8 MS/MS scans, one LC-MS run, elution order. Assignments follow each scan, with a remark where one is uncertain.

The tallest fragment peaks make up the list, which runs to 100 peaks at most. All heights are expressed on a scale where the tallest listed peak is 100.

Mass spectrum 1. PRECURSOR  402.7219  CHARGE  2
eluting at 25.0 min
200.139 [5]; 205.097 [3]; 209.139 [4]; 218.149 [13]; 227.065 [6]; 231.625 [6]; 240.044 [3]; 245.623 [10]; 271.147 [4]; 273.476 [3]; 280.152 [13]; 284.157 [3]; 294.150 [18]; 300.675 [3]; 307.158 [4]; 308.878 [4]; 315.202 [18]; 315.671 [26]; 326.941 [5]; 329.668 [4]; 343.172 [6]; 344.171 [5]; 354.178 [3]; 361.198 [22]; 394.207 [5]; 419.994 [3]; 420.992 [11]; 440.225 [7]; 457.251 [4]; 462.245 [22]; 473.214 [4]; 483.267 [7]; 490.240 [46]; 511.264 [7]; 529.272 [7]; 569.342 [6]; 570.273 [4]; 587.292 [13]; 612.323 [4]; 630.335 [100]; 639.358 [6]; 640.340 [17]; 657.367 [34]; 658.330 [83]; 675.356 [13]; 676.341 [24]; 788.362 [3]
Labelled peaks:
630.335: a6
658.330: b6
490.240: b4
657.367: y6
361.198: b3
462.245: a4
315.202: y3
294.150: b5++
640.340: y6-NH3
218.149: y2
587.292: b5
245.623: b4++
440.225: int(GREP)
343.172: int(GRE)
639.358: y6-H2O
200.139: y2-H2O
394.207: precursor-NH3++
344.171: b3-NH3
329.668: b6++
473.214: b4-NH3
205.097: b2
300.675: y5++
Peptide: FGREPAK
Certainty: 98%
Elemental formula: C36H57N11O10
Calculated mass: 803.4290 Da
Source protein: Iron-sulfur cluster biogenesis chaperone, mitochondrial (CTHT_0033740, G0S5V3)
Order not shown by the fragments: none

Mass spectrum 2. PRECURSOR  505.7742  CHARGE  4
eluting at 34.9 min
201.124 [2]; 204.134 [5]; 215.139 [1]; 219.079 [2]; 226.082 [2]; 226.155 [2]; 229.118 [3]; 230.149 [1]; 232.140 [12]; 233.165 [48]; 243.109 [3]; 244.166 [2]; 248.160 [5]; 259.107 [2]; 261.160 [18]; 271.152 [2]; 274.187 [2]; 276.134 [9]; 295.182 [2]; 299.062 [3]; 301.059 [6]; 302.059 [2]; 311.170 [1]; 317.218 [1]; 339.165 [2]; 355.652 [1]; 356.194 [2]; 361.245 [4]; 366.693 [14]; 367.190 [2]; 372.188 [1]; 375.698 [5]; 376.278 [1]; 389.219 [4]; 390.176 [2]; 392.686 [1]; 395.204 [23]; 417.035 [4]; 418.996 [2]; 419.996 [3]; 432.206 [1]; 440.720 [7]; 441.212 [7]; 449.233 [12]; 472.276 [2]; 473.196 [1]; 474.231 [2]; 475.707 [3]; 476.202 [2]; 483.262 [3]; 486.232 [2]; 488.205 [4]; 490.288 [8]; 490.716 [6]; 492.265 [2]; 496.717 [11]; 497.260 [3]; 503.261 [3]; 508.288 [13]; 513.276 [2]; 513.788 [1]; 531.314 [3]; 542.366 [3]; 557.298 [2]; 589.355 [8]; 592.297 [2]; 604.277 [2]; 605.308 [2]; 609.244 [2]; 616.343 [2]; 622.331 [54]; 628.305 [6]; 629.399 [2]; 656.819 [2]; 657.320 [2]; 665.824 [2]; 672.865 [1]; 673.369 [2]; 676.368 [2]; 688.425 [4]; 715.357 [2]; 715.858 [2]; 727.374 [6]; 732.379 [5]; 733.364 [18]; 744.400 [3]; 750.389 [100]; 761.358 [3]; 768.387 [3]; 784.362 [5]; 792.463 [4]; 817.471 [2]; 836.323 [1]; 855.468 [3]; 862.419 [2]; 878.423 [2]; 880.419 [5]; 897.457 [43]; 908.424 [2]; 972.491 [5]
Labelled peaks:
490.288: y4
589.355: y5
727.374: b6
628.305: b5
248.160: y2
361.245: y3
688.425: y6
483.262: b8-H2O++
744.400: y13-H2O++
855.468: b7
657.320: b11-H2O++ isotope
492.265: b8++
665.824: b11++
656.819: b11-H2O++
295.182: y5++
513.276: b4
715.858: b12++ isotope
817.471: y7
271.152: b2
472.276: y4-H2O
592.297: b10-H2O++
715.357: b12++
230.149: y2-H2O
Peptide: NRIEDVKQMSEVVEITK selected as M+2
Certainty: 90%
Elemental formula: C85H148N24O30S
Calculated mass: 2017.0514 Da
Source protein: ATP synthase subunit 4 (CTHT_0003360, G0RZL3)
Order not shown by the fragments: N1-R2, I3-E4, M9-S10, T16-K17

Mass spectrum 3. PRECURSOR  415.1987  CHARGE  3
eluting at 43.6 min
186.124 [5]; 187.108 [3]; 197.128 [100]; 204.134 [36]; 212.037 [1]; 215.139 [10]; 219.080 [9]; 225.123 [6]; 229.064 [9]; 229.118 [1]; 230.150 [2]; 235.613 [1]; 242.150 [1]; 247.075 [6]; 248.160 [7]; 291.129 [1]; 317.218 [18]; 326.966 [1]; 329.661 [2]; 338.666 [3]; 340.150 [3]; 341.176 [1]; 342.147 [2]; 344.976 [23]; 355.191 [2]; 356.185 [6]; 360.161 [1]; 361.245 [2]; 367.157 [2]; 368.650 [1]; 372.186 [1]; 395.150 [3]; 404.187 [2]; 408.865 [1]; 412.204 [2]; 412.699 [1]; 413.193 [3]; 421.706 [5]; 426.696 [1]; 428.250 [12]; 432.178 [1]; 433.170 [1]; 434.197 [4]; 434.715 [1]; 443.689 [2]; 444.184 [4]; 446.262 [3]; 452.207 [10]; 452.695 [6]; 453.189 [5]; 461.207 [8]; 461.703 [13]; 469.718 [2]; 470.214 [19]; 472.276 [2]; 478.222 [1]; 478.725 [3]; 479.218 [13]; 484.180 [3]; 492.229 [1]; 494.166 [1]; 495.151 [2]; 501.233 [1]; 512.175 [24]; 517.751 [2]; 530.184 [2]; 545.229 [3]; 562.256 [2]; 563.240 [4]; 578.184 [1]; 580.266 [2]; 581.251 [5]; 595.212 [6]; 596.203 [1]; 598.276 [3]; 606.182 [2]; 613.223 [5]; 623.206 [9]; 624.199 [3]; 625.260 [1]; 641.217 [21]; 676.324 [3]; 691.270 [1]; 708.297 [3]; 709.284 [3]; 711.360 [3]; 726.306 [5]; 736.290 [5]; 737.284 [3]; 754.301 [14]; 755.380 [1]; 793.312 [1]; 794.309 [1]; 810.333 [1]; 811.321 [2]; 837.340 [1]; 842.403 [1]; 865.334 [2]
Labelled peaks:
215.139: a2
248.160: y2
225.123: b2-H2O
340.150: b3-H2O
230.150: y2-H2O
865.334: b7-H2O
361.245: y3
501.233: y8++
372.186: y9+++
492.229: y8-H2O++
755.380: y6
434.715: y7-H2O++
Peptide: EIDMLQELTK + an aluminium ion in place of three protons (+23.958 Da) (site open)
Certainty: 30%

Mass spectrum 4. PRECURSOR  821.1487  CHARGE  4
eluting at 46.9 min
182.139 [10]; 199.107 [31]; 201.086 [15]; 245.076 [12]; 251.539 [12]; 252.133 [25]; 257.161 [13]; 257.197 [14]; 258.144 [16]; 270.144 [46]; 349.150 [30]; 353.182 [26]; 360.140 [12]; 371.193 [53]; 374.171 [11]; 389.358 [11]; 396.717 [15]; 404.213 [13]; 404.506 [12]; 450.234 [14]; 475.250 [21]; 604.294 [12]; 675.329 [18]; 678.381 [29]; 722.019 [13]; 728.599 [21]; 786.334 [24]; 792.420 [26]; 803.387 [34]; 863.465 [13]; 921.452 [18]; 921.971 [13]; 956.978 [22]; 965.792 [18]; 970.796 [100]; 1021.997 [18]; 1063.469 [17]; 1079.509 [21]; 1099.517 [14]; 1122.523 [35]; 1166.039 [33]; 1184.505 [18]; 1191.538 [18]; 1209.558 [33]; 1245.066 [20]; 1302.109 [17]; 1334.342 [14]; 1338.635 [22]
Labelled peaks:
970.796: y26+++
371.193: b4
270.144: b3
1122.523: y19++
803.387: y7
1166.039: y20++
1209.558: y21++
199.107: b2
678.381: b7
792.420: b8
353.182: b4-H2O
252.133: b3-H2O
956.978: y16++
1338.635: y11
475.250: y4
1245.066: y22++
921.452: y15++
675.329: y6
1063.469: y9
1302.109: y23++
258.144: y2-NH3
201.086: int(EA)
450.234: b5-H2O
257.197: int(KK)
404.213: y3
257.161: y2-H2O
863.465: b9
604.294: y5
245.076: int(DE)
Peptide: TPATPPINASSSDEADFIKKFMEQAEAEQK selected as M+1
Certainty: 95%
Elemental formula: C142H222N36O51S
Calculated mass: 3279.5605 Da
Source protein: ATP synthase subunit K, mitochondrial (CTHT_0036790, G0S7L8)
Order not shown by the fragments: T1-P2, P5-I7, S12-E14, D16-K19, K20-F21, M22-E23, E28-K30

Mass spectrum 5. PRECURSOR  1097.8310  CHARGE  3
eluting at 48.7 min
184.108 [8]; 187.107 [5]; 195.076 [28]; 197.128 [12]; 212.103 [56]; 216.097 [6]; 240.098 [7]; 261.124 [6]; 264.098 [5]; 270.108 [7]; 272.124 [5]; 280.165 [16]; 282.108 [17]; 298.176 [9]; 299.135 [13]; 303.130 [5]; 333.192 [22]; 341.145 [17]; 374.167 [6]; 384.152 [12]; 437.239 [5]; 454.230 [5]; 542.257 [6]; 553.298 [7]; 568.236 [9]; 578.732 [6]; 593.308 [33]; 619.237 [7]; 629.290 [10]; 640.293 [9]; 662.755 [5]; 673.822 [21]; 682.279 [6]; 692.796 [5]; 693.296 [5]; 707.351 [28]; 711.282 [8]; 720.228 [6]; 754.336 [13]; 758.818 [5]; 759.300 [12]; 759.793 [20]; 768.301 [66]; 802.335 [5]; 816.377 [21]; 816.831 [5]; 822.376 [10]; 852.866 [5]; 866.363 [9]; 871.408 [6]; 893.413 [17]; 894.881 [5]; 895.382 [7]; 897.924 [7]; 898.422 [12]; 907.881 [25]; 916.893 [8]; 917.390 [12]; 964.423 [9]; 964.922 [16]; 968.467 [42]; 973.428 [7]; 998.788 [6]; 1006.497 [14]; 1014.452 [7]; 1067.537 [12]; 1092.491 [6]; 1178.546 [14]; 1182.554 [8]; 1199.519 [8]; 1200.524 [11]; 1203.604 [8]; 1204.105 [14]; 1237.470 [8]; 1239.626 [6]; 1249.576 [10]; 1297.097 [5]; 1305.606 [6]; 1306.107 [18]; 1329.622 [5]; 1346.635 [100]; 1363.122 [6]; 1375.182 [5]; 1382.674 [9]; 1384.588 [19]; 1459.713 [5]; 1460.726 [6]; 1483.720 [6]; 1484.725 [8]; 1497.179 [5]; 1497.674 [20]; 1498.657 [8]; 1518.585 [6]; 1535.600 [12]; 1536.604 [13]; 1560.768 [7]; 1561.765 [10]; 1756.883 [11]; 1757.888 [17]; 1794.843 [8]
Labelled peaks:
1346.635: y12
212.103: b2
593.308: y4
195.076: b2-NH3
707.351: y5
333.192: y2
673.822: y12++
1757.888: y16 isotope
282.108: b3-NH3
893.413: y7
341.145: int(PAGD)
280.165: int(PVT-H2O)
1006.497: y8
1178.546: y10
299.135: b3
1536.604: b14 isotope
1535.600: b14
384.152: int(PGDN)
1756.883: y16
1561.765: y14 isotope
1249.576: y11
822.376: y6
568.236: b6
298.176: int(PVT)
184.108: a2
270.108: int(PGD)
1560.768: y14
682.279: b7
1460.726: y13 isotope
1305.606: y23++
454.230: int(PAGDI)
1459.713: y13
1497.179: y27++
1297.097: y23-NH3++
Peptide: NPSPGDNPPLEYTDPVTIPAGDIADNPYWK plus a calcium ion in place of two protons (+37.947 Da), site not determined
Certainty: 90%
Source protein: NADH-ubiquinone oxidoreductase-like protein (CTHT_0063510, G0SEF0)

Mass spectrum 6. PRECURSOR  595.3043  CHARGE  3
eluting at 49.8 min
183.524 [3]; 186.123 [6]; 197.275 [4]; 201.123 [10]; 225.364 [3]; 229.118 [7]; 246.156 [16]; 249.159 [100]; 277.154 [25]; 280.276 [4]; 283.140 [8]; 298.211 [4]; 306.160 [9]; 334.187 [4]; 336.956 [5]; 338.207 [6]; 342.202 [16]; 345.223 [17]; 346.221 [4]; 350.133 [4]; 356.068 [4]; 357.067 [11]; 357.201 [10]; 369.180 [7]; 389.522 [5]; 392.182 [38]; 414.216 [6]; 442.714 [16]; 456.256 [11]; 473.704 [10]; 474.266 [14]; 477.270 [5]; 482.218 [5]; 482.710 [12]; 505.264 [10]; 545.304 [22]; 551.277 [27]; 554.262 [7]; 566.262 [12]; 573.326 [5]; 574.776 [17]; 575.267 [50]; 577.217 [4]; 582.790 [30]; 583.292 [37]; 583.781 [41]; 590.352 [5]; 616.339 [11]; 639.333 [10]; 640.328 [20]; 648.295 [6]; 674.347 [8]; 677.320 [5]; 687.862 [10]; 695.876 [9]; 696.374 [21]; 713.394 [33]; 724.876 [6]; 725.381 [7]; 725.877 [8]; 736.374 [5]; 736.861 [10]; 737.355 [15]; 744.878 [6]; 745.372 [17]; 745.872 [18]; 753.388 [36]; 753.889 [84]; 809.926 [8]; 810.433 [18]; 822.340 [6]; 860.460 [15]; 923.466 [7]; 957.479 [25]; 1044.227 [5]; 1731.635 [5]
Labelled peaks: none made
Peptide: unassigned

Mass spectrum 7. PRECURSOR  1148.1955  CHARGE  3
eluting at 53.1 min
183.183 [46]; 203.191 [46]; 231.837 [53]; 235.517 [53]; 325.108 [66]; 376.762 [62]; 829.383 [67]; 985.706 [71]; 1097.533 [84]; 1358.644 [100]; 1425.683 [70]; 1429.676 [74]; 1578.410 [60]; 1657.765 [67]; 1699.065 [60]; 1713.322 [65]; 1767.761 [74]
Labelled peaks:
1358.644: y13
1097.533: y11
1767.761: b17-NH3
1429.676: y14
1657.765: y16
829.383: y16++
Peptide: QKENPMNALMGAAQGENPMANFDMAAFLAGSSK selected as M+1
Certainty: 60%

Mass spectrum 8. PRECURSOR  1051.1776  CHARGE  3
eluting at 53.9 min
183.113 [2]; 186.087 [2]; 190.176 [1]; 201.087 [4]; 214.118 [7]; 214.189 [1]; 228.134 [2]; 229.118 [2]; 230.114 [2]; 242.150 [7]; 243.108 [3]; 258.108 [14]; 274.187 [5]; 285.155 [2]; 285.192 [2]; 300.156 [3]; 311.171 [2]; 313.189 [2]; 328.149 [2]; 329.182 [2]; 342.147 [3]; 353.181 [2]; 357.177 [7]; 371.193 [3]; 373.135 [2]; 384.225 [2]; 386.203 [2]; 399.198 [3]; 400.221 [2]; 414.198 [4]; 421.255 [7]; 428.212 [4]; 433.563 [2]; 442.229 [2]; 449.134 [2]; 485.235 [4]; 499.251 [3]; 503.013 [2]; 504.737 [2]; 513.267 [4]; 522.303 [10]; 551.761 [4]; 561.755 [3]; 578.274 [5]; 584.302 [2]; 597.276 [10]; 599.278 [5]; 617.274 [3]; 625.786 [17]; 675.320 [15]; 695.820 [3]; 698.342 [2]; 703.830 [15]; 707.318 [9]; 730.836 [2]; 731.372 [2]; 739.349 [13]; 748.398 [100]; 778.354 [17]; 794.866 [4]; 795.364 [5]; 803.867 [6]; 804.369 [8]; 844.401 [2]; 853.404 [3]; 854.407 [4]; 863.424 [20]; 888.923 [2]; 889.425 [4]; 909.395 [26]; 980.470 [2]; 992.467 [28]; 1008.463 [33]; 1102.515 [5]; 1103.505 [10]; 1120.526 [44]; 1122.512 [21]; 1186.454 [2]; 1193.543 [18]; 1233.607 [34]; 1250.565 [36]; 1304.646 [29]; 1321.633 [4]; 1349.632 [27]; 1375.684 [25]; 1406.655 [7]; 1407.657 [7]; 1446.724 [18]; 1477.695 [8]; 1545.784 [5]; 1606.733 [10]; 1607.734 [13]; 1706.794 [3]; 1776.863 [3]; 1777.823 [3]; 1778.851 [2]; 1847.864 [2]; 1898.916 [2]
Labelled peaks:
748.398: y6
1120.526: y9
1250.565: b12
1233.607: y10
1008.463: b9
1304.646: y11
992.467: y8
1349.632: b13
909.395: b8
1375.684: y12
1122.512: b10
863.424: y7
1446.724: y13
1193.543: b11
778.354: b7
625.786: b12++
703.830: b14++
675.320: b13++
258.108: int(QE)
739.349: b15++
1607.734: b16 isotope
597.276: b11++
522.303: y4
1103.505: y9-NH3
1606.733: b16
707.318: b6
804.369: b16++ isotope
1477.695: b15
1407.657: b14 isotope
214.118: int(VN)
242.150: int(IQ)
357.177: int(VGAE)
421.255: y3
1406.655: b14
803.867: b16++
1545.784: y14
274.187: y2
795.364: b16-NH3++
1102.515: y9-H2O
578.274: b5
794.866: b16-H2O++
1321.633: a13
889.425: b18++ isotope
201.087: int(EA)
551.761: y9-H2O++
561.755: b10++
853.404: b17++
300.156: int(AEV)
243.108: int(NAG)
617.274: b12-NH3++
371.193: int(IQE)
342.147: b3
504.737: b9++
229.118: int(EV)
888.923: b18++
1847.864: b19
730.836: b15-NH3++
328.149: int(PET)
186.087: int(NA)
285.155: int(VNA)
731.372: y6-NH3
844.401: b17-H2O++
442.229: int(AIQE)
980.470: a9
228.134: int(AGV)
373.135: int(QED)
384.225: int(AAIQ)
353.181: int(IQE-H2O)
230.114: int(QE-CO)
313.189: int(AIQ)
Peptide: C(+39.99)VVVHEAMVNAGVGAEVAAAIQEDPETFVR
Certainty: 70%

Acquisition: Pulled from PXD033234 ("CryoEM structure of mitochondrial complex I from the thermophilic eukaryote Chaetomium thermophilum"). In terms of species, the sample is from Thermochaetoides thermophila. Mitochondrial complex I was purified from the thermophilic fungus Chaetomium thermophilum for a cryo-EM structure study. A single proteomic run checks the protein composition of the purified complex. Recorded for this sample: material: purified mitochondrial complex I. The peptides come from proteins digested with trypsin. Measured on Orbitrap Fusion Lumos (HCD).